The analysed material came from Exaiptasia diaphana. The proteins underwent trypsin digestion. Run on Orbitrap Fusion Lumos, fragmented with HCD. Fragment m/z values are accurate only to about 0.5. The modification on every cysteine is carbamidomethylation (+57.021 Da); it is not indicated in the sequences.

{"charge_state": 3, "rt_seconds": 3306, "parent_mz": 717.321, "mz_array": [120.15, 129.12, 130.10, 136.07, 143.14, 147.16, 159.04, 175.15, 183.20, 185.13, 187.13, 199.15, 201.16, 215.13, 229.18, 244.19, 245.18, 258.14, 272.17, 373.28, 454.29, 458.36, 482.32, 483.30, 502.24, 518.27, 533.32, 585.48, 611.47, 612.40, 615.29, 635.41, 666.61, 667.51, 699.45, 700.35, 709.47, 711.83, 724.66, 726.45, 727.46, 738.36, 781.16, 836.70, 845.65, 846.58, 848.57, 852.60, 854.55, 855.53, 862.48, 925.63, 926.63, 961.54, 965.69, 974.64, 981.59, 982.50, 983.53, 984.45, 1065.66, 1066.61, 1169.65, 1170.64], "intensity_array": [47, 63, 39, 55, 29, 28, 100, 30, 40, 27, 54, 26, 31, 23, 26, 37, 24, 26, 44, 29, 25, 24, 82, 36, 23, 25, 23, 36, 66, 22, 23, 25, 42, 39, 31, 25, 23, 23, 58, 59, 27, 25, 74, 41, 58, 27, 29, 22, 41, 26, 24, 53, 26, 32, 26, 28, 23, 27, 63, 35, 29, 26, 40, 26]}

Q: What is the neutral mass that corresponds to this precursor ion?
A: Taking the proton mass 1.00728 off the m/z and then multiplying by 3 gives 2148.941 Da.

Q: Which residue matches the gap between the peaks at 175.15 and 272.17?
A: Spacing 97.02 -> proline (P), residue mass 97.05.

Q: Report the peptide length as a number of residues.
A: Residue count: 17.

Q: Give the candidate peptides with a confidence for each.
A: DANCELDYWEKDEPIPR
Confidence in the match: 99%

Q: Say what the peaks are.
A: 175.15 = y1, 272.17 = y2, 482.32 = y4, 611.47 = y5, 726.45 = y6, 854.55 = y7, 983.53 = y8, 1169.65 = y9, 585.48 = y9^2, 724.66 = y11^2, 781.16 = y12^2, 845.65 = y13^2, 925.63 = y14^2, 982.50 = y15^2, 187.13 = b2, 709.47 = y6-NH3, 136.07 = imm Y, 483.30 = y4 M+1, 612.40 = y5 M+1, 727.46 = y6 M+1, 855.53 = y7 M+1, 984.45 = y8 M+1, 1170.64 = y9 M+1

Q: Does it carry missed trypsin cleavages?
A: Missed sites: 1, after K11.

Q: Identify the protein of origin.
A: Glyoxylate reductase/hydroxypyruvate reductase (A0A913XUT6), residues 20 to 36.